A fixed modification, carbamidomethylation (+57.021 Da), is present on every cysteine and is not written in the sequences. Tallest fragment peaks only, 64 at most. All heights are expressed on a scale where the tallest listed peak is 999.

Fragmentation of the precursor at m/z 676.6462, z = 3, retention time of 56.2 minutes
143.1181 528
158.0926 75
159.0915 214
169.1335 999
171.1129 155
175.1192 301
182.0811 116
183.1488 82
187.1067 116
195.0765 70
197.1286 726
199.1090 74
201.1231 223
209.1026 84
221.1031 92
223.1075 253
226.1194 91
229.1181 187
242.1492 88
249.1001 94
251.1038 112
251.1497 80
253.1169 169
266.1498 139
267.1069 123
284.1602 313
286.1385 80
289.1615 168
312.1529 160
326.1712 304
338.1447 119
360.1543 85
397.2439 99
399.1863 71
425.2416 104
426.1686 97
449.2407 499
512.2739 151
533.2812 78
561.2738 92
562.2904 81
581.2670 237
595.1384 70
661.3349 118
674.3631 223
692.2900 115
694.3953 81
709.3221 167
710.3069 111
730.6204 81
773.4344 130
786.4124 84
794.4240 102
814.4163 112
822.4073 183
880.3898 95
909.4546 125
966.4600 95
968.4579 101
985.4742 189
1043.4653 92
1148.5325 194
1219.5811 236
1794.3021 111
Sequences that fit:
  GIDAWEHAYYLQYENR (confident, 99%)
Modifications: none
Precursor error: -0.3 ppm
Bond coverage: 10 of 15
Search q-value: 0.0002
Protein: Superoxide dismutase (MMYC01_204721, A0A175W7X9)
Position in protein: 194-209
Order taken from the database: G1-I2, A4-H7, Y13-E14
Ions assigned: 143.1181 a2, 158.0926 y1-NH3, 159.0915 immonium W, 171.1129 b2, 175.1192 y1, 286.1385 b3, 289.1615 y2, 338.1447 int EHA, 581.2670 y4, 692.2900 y5-NH3, 709.3221 y5, 822.4073 y6, 880.3898 b8, 968.4579 y7-NH3, 985.4742 y7, 1043.4653 b9, 1148.5325 y8, 1219.5811 y9

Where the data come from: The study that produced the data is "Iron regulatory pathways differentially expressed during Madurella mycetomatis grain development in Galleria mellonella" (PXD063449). The analysed material came from Madurella mycetomatis. Sample details: strain: MM55; material: mycelia; treatment: iron limitation; time: 7 days; medium: iron-deplete yeast nitrogen base with glucose and glutamine, pH 6.5; extract: SDS lysate, FASP tryptic digest. The protein sample was treated with trypsin for digestion. MS instrument: Q Exactive | fragmentation: HCD.